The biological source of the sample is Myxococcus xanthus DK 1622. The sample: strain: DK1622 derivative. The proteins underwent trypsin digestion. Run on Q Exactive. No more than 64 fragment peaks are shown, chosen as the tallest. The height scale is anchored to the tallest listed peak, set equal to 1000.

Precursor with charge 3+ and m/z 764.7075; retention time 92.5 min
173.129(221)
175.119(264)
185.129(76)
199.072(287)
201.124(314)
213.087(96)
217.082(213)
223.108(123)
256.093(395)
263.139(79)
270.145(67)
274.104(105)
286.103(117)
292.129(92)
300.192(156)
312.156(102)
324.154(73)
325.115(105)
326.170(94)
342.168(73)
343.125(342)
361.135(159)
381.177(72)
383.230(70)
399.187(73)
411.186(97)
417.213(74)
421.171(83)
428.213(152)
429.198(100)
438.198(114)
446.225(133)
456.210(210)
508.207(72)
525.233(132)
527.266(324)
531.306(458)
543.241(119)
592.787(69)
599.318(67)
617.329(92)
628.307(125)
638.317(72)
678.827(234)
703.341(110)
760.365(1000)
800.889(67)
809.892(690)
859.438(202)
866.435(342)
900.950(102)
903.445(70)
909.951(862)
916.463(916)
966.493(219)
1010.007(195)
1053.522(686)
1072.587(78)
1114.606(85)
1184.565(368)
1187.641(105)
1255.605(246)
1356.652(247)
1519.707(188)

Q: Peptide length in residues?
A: 22 amino acid residues.

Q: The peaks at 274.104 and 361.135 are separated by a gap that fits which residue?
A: The residue matching the gap of 87.031 is serine (S), residue mass 87.032.

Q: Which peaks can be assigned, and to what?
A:
175.119: y1
531.306: y4
760.365: y7
859.438: y8
916.463: y9
1053.522: y10
527.266: y10++
1184.565: y11
592.787: y11++
1255.605: y12
628.307: y12++
1356.652: y13
678.827: y13++
1519.707: y14
809.892: y15++
866.435: y16++
909.951: y17++
966.493: y18++
1010.007: y19++
274.104: b3
361.135: b4
800.889: y15-H2O++
900.950: y17-H2O++
256.093: b3-H2O
343.125: b4-H2O
456.210: b5-H2O
543.241: b6-H2O
173.129: int. SL-CO
199.072: int. SE-H2O
201.124: int. SL
217.082: int. SE
263.139: int. VY
300.192: int. SIV

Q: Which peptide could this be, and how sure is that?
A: GSESLSIVYTAMHGVGGDWAVR [firm]

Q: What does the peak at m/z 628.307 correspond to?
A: Peak m/z 628.307 -> y12++: the last 12 residues (AMHGVGGDWAVR), charge 2+.